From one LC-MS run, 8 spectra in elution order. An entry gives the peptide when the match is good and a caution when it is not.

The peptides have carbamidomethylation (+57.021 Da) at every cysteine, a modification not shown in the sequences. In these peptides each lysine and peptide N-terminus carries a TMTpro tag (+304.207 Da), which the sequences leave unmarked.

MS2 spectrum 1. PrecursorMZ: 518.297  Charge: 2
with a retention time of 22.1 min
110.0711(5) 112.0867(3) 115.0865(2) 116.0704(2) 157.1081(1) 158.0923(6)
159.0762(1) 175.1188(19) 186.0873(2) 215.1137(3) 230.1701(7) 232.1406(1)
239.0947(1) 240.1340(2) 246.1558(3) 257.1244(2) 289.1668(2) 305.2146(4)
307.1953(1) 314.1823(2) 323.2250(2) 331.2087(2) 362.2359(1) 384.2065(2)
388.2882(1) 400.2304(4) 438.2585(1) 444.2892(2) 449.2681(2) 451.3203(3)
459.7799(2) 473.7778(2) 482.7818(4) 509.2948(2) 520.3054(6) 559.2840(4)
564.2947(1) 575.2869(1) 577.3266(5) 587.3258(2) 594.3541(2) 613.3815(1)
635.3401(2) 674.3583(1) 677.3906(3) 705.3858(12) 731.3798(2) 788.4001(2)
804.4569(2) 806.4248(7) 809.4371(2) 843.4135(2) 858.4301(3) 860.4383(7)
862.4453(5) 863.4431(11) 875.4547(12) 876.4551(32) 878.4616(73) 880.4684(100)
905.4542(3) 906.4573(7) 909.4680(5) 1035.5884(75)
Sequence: GSAGQVGR, 90%
PTMs: only the fixed ones
Calculated monoisotopic mass: 1034.5793 Da
Residues the ladder does not order: none
Fragment assignments:
110.0711(5)[?] 112.0867(3)[imm. R-NH3] 115.0865(2)[?] 116.0704(2)[?] 157.1081(1)[y1-H2O] 158.0923(6)[y1-NH3]
159.0762(1)[?] 175.1188(19)[y1] 186.0873(2)[?] 215.1137(3)[y2-NH3] 230.1701(7)[?] 232.1406(1)[y2]
239.0947(1)[?] 240.1340(2)[?] 246.1558(3)[?] 257.1244(2)[?] 289.1668(2)[?] 305.2146(4)[whole tag]
307.1953(1)[?] 314.1823(2)[y3-NH3] 323.2250(2)[?] 331.2087(2)[y3] 362.2359(1)[b1] 384.2065(2)[?]
388.2882(1)[?] 400.2304(4)[?] 438.2585(1)[?] 444.2892(2)[?] 449.2681(2)[b2] 451.3203(3)[?]
459.7799(2)[?] 473.7778(2)[?] 482.7818(4)[?] 509.2948(2)[parent-H2O 2+] 520.3054(6)[b3] 559.2840(4)[?]
564.2947(1)[?] 575.2869(1)[?] 577.3266(5)[b4] 587.3258(2)[y6] 594.3541(2)[?] 613.3815(1)[?]
635.3401(2)[?] 674.3583(1)[y7] 677.3906(3)[a5] 705.3858(12)[b5] 731.3798(2)[?] 788.4001(2)[?]
804.4569(2)[b6] 806.4248(7)[?] 809.4371(2)[?] 843.4135(2)[?] 858.4301(3)[?] 860.4383(7)[?]
862.4453(5)[?] 863.4431(11)[?] 875.4547(12)[?] 876.4551(32)[?] 878.4616(73)[?] 880.4684(100)[?]
905.4542(3)[?] 906.4573(7)[?] 909.4680(5)[?] 1035.5884(75)[parent]

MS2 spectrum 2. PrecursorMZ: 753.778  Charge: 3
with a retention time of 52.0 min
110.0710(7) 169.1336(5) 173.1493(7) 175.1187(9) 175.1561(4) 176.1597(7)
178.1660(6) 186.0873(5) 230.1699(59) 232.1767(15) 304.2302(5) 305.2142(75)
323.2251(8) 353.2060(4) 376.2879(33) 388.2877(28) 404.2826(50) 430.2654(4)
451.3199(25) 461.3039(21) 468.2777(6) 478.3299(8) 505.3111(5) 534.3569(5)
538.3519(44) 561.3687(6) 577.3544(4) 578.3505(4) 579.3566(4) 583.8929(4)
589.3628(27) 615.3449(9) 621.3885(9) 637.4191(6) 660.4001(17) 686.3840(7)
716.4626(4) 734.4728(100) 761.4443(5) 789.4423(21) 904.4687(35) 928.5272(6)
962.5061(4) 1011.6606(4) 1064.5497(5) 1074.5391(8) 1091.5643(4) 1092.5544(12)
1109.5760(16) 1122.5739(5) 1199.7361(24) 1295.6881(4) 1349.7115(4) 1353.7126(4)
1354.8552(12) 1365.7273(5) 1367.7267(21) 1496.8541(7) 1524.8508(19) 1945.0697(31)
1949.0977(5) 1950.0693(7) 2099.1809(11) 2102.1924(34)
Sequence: VGQAEDSTKPVSK with an M+1 precursor, 99%
PTMs: only the fixed ones
Calculated monoisotopic mass: 2257.3099 Da
Residues the ladder does not order: S7-T8
Fragment assignments:
110.0710(7)[?] 169.1336(5)[?] 173.1493(7)[?] 175.1187(9)[?] 175.1561(4)[?] 176.1597(7)[?]
178.1660(6)[?] 186.0873(5)[int GQ] 230.1699(59)[?] 232.1767(15)[?] 304.2302(5)[?] 305.2142(75)[whole tag]
323.2251(8)[?] 353.2060(4)[?] 376.2879(33)[a1] 388.2877(28)[?] 404.2826(50)[b1] 430.2654(4)[?]
451.3199(25)[y1] 461.3039(21)[b2] 468.2777(6)[?] 478.3299(8)[?] 505.3111(5)[?] 534.3569(5)[int TK]
538.3519(44)[y2] 561.3687(6)[a3] 577.3544(4)[?] 578.3505(4)[?] 579.3566(4)[?] 583.8929(4)[y5 2+]
589.3628(27)[b3] 615.3449(9)[?] 621.3885(9)[int STK] 637.4191(6)[y3] 660.4001(17)[b4] 686.3840(7)[?]
716.4626(4)[y4-H2O] 734.4728(100)[y4] 761.4443(5)[a5] 789.4423(21)[b5] 904.4687(35)[b6] 928.5272(6)[?]
962.5061(4)[?] 1011.6606(4)[?] 1064.5497(5)[a8] 1074.5391(8)[b8-H2O] 1091.5643(4)[?] 1092.5544(12)[b8]
1109.5760(16)[?] 1122.5739(5)[?] 1199.7361(24)[?] 1295.6881(4)[?] 1349.7115(4)[?] 1353.7126(4)[?]
1354.8552(12)[y7] 1365.7273(5)[?] 1367.7267(21)[?] 1496.8541(7)[a9] 1524.8508(19)[b9] 1945.0697(31)[?]
1949.0977(5)[?] 1950.0693(7)[?] 2099.1809(11)[?] 2102.1924(34)[?]

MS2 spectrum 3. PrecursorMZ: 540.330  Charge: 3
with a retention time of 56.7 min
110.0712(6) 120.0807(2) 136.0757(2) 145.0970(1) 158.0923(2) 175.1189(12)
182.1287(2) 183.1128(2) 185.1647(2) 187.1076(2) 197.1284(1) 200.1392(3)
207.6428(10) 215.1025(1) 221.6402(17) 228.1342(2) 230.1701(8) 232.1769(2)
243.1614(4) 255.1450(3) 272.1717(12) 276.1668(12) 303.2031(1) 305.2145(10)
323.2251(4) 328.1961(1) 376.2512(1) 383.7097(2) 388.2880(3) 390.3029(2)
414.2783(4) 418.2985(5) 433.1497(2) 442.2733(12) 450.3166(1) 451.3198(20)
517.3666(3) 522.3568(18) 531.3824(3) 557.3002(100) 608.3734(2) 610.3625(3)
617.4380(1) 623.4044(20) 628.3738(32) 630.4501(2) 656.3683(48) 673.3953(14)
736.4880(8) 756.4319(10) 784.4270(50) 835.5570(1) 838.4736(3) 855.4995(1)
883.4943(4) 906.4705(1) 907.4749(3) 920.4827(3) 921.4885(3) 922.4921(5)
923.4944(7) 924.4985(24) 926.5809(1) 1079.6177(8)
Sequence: HDVQVLTAK, 99%
PTMs: only the fixed ones
Calculated monoisotopic mass: 1617.9699 Da
Residues the ladder does not order: none
Fragment assignments:
110.0712(6)[imm. H] 120.0807(2)[?] 136.0757(2)[?] 145.0970(1)[?] 158.0923(2)[?] 175.1189(12)[?]
182.1287(2)[?] 183.1128(2)[?] 185.1647(2)[?] 187.1076(2)[int DV-CO] 197.1284(1)[?] 200.1392(3)[int VQ-CO]
207.6428(10)[?] 215.1025(1)[int DV] 221.6402(17)[b1 2+] 228.1342(2)[int VQ] 230.1701(8)[?] 232.1769(2)[?]
243.1614(4)[?] 255.1450(3)[?] 272.1717(12)[?] 276.1668(12)[?] 303.2031(1)[y3-H2O 2+] 305.2145(10)[whole tag]
323.2251(4)[?] 328.1961(1)[?] 376.2512(1)[?] 383.7097(2)[b4-H2O 2+] 388.2880(3)[?] 390.3029(2)[?]
414.2783(4)[a1] 418.2985(5)[?] 433.1497(2)[?] 442.2733(12)[b1] 450.3166(1)[?] 451.3198(20)[y1]
517.3666(3)[?] 522.3568(18)[y2] 531.3824(3)[?] 557.3002(100)[b2] 608.3734(2)[?] 610.3625(3)[?]
617.4380(1)[?] 623.4044(20)[y3] 628.3738(32)[a3] 630.4501(2)[?] 656.3683(48)[b3] 673.3953(14)[?]
736.4880(8)[y4] 756.4319(10)[a4] 784.4270(50)[b4] 835.5570(1)[y5] 838.4736(3)[?] 855.4995(1)[a5]
883.4943(4)[b5] 906.4705(1)[?] 907.4749(3)[?] 920.4827(3)[?] 921.4885(3)[?] 922.4921(5)[?]
923.4944(7)[?] 924.4985(24)[?] 926.5809(1)[?] 1079.6177(8)[b7-H2O]

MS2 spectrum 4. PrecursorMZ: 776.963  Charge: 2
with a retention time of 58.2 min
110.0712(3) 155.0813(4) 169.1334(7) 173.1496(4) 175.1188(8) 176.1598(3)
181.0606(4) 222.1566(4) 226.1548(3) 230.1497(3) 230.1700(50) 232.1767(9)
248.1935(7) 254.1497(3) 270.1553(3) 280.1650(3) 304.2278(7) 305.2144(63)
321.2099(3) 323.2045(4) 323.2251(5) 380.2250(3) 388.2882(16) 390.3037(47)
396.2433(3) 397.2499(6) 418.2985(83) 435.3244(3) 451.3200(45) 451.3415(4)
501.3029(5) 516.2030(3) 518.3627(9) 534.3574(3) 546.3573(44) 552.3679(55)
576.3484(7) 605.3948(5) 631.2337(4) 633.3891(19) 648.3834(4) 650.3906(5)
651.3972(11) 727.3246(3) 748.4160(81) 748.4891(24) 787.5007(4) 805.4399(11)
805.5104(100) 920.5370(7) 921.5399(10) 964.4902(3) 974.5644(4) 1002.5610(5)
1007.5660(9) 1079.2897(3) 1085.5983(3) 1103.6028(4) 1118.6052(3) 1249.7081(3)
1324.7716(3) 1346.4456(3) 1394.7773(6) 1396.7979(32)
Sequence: LQSN(+0.98)GPVTK, 99%
PTMs: deamidation on N4
Calculated monoisotopic mass: 1551.9118 Da
Residues the ladder does not order: P6-V7
Fragment assignments:
110.0712(3)[?] 155.0813(4)[int GP] 169.1334(7)[?] 173.1496(4)[?] 175.1188(8)[?] 176.1598(3)[?]
181.0606(4)[?] 222.1566(4)[?] 226.1548(3)[?] 230.1497(3)[?] 230.1700(50)[?] 232.1767(9)[?]
248.1935(7)[?] 254.1497(3)[int GPV] 270.1553(3)[?] 280.1650(3)[?] 304.2278(7)[?] 305.2144(63)[whole tag]
321.2099(3)[?] 323.2045(4)[?] 323.2251(5)[?] 380.2250(3)[?] 388.2882(16)[?] 390.3037(47)[a1]
396.2433(3)[?] 397.2499(6)[?] 418.2985(83)[b1] 435.3244(3)[?] 451.3200(45)[y1] 451.3415(4)[?]
501.3029(5)[?] 516.2030(3)[?] 518.3627(9)[a2] 534.3574(3)[y2-H2O] 546.3573(44)[b2] 552.3679(55)[y2]
576.3484(7)[?] 605.3948(5)[a3] 631.2337(4)[?] 633.3891(19)[b3] 648.3834(4)[?] 650.3906(5)[?]
651.3972(11)[?] 727.3246(3)[?] 748.4160(81)[b4] 748.4891(24)[y4] 787.5007(4)[y5-H2O] 805.4399(11)[b5]
805.5104(100)[y5] 920.5370(7)[y6] 921.5399(10)[?] 964.4902(3)[?] 974.5644(4)[?] 1002.5610(5)[?]
1007.5660(9)[y7] 1079.2897(3)[?] 1085.5983(3)[?] 1103.6028(4)[?] 1118.6052(3)[y8-NH3] 1249.7081(3)[?]
1324.7716(3)[?] 1346.4456(3)[?] 1394.7773(6)[?] 1396.7979(32)[?]

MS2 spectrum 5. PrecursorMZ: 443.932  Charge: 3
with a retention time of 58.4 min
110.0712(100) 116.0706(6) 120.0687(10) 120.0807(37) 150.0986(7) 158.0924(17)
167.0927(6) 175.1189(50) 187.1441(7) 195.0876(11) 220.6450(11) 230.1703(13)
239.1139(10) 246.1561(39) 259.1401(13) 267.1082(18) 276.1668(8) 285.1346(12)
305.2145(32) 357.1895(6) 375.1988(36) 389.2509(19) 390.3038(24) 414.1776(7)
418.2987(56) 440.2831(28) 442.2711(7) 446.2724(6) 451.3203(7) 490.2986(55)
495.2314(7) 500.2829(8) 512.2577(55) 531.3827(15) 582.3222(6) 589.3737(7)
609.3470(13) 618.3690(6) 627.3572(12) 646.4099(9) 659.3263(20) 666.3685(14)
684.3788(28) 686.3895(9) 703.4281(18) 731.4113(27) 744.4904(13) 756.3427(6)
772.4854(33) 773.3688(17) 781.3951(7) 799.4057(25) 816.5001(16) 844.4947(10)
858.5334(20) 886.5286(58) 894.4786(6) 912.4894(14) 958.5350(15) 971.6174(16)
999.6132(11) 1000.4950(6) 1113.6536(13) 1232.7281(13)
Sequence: ILN(+0.98)GHTLTR, 99%
PTMs: deamidation on N3
Calculated monoisotopic mass: 1328.7737 Da
Residues the ladder does not order: none
Fragment assignments:
110.0712(100)[imm. H] 116.0706(6)[?] 120.0687(10)[?] 120.0807(37)[?] 150.0986(7)[?] 158.0924(17)[y1-NH3]
167.0927(6)[int GH-CO] 175.1189(50)[y1] 187.1441(7)[?] 195.0876(11)[int GH] 220.6450(11)[?] 230.1703(13)[?]
239.1139(10)[int HT] 246.1561(39)[?] 259.1401(13)[y2-NH3] 267.1082(18)[?] 276.1668(8)[y2] 285.1346(12)[?]
305.2145(32)[whole tag] 357.1895(6)[?] 375.1988(36)[?] 389.2509(19)[y3] 390.3038(24)[a1] 414.1776(7)[?]
418.2987(56)[b1] 440.2831(28)[?] 442.2711(7)[?] 446.2724(6)[?] 451.3203(7)[?] 490.2986(55)[y4]
495.2314(7)[?] 500.2829(8)[?] 512.2577(55)[?] 531.3827(15)[b2] 582.3222(6)[?] 589.3737(7)[?]
609.3470(13)[y5-H2O] 618.3690(6)[?] 627.3572(12)[y5] 646.4099(9)[b3] 659.3263(20)[?] 666.3685(14)[y6-H2O]
684.3788(28)[y6] 686.3895(9)[?] 703.4281(18)[b4] 731.4113(27)[?] 744.4904(13)[?] 756.3427(6)[?]
772.4854(33)[?] 773.3688(17)[?] 781.3951(7)[y7-H2O] 799.4057(25)[y7] 816.5001(16)[?] 844.4947(10)[?]
858.5334(20)[?] 886.5286(58)[?] 894.4786(6)[y8-H2O] 912.4894(14)[y8] 958.5350(15)[?] 971.6174(16)[?]
999.6132(11)[?] 1000.4950(6)[?] 1113.6536(13)[?] 1232.7281(13)[?]

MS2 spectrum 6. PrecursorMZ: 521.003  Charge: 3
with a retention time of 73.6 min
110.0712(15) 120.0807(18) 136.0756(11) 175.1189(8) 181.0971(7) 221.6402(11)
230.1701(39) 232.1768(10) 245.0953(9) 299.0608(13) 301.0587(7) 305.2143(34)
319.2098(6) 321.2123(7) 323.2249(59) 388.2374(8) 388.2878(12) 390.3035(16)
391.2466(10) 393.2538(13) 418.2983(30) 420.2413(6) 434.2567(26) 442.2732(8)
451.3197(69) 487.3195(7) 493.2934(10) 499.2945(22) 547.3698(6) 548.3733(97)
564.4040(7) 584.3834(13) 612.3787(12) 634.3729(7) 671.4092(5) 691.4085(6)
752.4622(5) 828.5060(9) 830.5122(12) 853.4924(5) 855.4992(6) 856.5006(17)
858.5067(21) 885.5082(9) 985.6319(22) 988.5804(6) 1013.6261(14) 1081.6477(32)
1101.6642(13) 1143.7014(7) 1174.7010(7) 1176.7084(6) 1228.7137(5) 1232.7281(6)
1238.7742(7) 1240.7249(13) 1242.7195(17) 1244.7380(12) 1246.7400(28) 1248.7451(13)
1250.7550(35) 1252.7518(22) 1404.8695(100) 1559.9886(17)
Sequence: not identified

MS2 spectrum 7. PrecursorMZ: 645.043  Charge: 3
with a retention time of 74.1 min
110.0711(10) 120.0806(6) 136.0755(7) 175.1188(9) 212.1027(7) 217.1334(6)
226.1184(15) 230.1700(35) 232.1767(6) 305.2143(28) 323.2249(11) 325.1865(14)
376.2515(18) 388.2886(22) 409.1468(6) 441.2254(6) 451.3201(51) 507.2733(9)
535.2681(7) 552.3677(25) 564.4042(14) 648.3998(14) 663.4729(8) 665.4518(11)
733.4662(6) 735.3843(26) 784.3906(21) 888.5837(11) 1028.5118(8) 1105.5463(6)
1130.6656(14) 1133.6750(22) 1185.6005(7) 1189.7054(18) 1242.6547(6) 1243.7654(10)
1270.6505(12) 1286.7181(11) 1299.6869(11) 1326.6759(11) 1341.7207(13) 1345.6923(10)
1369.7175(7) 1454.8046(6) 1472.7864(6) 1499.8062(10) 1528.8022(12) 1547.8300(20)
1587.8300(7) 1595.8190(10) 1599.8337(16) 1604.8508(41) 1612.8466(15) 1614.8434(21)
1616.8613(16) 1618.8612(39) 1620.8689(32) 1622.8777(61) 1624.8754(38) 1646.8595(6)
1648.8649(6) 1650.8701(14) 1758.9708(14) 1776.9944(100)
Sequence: ADD(-18.01)GRPFPQVIK, 20%; AD(-18.01)DGRPFPQVIK, 20%
The fragments leave the site open.
Fragment assignments (first sequence):
110.0711(10)[?] 120.0806(6)[imm. F] 136.0755(7)[?] 175.1188(9)[?] 212.1027(7)[?] 217.1334(6)[?]
226.1184(15)[?] 230.1700(35)[?] 232.1767(6)[?] 305.2143(28)[whole tag] 323.2249(11)[?] 325.1865(14)[?]
376.2515(18)[b1] 388.2886(22)[?] 409.1468(6)[?] 441.2254(6)[b6-NH3 2+] 451.3201(51)[y1] 507.2733(9)[?]
535.2681(7)[?] 552.3677(25)[?] 564.4042(14)[y2] 648.3998(14)[?] 663.4729(8)[y3] 665.4518(11)[?]
733.4662(6)[?] 735.3843(26)[?] 784.3906(21)[b5-NH3] 888.5837(11)[y5] 1028.5118(8)[b7-NH3] 1105.5463(6)[?]
1130.6656(14)[?] 1133.6750(22)[?] 1185.6005(7)[?] 1189.7054(18)[?] 1242.6547(6)[a9] 1243.7654(10)[?]
1270.6505(12)[b9] 1286.7181(11)[?] 1299.6869(11)[?] 1326.6759(11)[?] 1341.7207(13)[a10] 1345.6923(10)[?]
1369.7175(7)[b10] 1454.8046(6)[?] 1472.7864(6)[?] 1499.8062(10)[?] 1528.8022(12)[?] 1547.8300(20)[?]
1587.8300(7)[?] 1595.8190(10)[?] 1599.8337(16)[?] 1604.8508(41)[?] 1612.8466(15)[?] 1614.8434(21)[?]
1616.8613(16)[?] 1618.8612(39)[?] 1620.8689(32)[?] 1622.8777(61)[?] 1624.8754(38)[?] 1646.8595(6)[?]
1648.8649(6)[?] 1650.8701(14)[?] 1758.9708(14)[?] 1776.9944(100)[?]

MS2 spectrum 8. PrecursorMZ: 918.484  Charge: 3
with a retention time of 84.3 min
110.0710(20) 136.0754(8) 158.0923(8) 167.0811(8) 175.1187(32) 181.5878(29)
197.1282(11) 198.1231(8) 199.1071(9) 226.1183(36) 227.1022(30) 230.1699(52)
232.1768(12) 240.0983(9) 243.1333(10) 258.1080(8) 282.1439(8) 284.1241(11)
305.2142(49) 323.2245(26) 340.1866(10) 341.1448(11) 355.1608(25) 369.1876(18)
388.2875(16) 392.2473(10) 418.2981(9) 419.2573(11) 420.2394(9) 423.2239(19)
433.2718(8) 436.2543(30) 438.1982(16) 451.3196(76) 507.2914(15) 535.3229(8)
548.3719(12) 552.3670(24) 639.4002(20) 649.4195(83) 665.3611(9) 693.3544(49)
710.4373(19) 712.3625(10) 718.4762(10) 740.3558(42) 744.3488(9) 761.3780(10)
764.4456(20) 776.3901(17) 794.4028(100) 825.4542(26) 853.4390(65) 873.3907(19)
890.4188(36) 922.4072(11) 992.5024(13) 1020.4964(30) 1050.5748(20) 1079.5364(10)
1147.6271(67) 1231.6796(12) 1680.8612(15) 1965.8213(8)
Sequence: SSCTLPEGANSLPQEIDPTK with an M+1 precursor, 90%
PTMs: only the fixed ones
Calculated monoisotopic mass: 2751.4246 Da
Residues the ladder does not order: S2-T4, P6-E7, G8-L12, P13-I16
Fragment assignments:
110.0710(20)[?] 136.0754(8)[?] 158.0923(8)[?] 167.0811(8)[?] 175.1187(32)[?] 181.5878(29)[?]
197.1282(11)[?] 198.1231(8)[?] 199.1071(9)[?] 226.1183(36)[?] 227.1022(30)[?] 230.1699(52)[?]
232.1768(12)[?] 240.0983(9)[int EGA-H2O] 243.1333(10)[?] 258.1080(8)[int EGA] 282.1439(8)[?] 284.1241(11)[int PEG]
305.2142(49)[whole tag] 323.2245(26)[?] 340.1866(10)[int LPE] 341.1448(11)[?] 355.1608(25)[int PQE] 369.1876(18)[?]
388.2875(16)[?] 392.2473(10)[b1] 418.2981(9)[?] 419.2573(11)[?] 420.2394(9)[?] 423.2239(19)[?]
433.2718(8)[?] 436.2543(30)[?] 438.1982(16)[?] 451.3196(76)[y1] 507.2914(15)[?] 535.3229(8)[?]
548.3719(12)[?] 552.3670(24)[y2] 639.4002(20)[?] 649.4195(83)[y3] 665.3611(9)[?] 693.3544(49)[?]
710.4373(19)[?] 712.3625(10)[a4] 718.4762(10)[?] 740.3558(42)[b4] 744.3488(9)[?] 761.3780(10)[?]
764.4456(20)[y4] 776.3901(17)[?] 794.4028(100)[?] 825.4542(26)[?] 853.4390(65)[b5] 873.3907(19)[?]
890.4188(36)[?] 922.4072(11)[?] 992.5024(13)[?] 1020.4964(30)[?] 1050.5748(20)[?] 1079.5364(10)[b7]
1147.6271(67)[?] 1231.6796(12)[y8] 1680.8612(15)[?] 1965.8213(8)[?]

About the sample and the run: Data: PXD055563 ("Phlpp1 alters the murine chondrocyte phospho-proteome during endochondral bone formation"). The sample comes from Mus musculus. The sample: material: chondrocytes; extract: total protein (unenriched); fraction: 07. For digestion, trypsin was used. What were the spectra measured on? Orbitrap Fusion Lumos.